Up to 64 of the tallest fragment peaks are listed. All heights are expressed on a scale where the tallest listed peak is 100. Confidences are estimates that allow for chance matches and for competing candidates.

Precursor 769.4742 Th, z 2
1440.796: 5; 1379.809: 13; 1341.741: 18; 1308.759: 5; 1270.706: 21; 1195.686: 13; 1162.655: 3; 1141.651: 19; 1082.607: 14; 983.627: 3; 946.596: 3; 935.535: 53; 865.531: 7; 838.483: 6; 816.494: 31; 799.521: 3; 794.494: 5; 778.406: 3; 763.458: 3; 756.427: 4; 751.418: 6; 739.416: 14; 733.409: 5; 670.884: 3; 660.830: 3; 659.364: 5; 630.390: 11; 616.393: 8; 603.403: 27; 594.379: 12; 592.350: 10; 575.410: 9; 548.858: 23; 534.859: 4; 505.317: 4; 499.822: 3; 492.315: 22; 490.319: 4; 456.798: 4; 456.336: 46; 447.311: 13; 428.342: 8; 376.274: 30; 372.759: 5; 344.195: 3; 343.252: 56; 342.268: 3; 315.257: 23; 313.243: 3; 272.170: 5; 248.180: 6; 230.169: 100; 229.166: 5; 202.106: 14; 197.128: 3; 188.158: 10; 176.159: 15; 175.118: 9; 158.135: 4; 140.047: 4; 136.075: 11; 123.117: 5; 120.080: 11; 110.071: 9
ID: (tmt)-LLFPVFSEK(tmt) (firm)
PTMs: a TMT 6/10/11-plex tag on the N-terminus and a TMT 6/10/11-plex tag on K9; Formula: C70[13C]8H122N12[15N]2O17; Calculated monoisotopic mass: 1536.9321 Da; Precursor error: +1.1 ppm; Matched intensity: 54%; Backbone bonds with an ion: 8 of 8; Species: Nematostella vectensis; Measured neutral mass: 1536.934 Da; Residues the ladder does not order: none
Fragment assignments: 120.080 -> imm(F); 197.128 -> internal PV; 230.169 -> intact tag; 315.257 -> a1; 343.252 -> b1; 344.195 -> internal FPV; 376.274 -> y1; 428.342 -> a2; 456.336 -> b2; 505.317 -> y2; 575.410 -> a3; 592.350 -> y3; 603.403 -> b3; 739.416 -> y4; 799.521 -> b5; 838.483 -> y5; 935.535 -> y6; 946.596 -> b6; 1082.607 -> y7; 1162.655 -> b8; 1195.686 -> y8

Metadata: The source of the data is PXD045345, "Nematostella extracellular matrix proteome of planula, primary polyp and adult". The origin of the sample is Nematostella vectensis. Sample details: material: decellularized mesoglea (extracellular matrix). The digest was prepared with trypsin. Instrument | Q Exactive.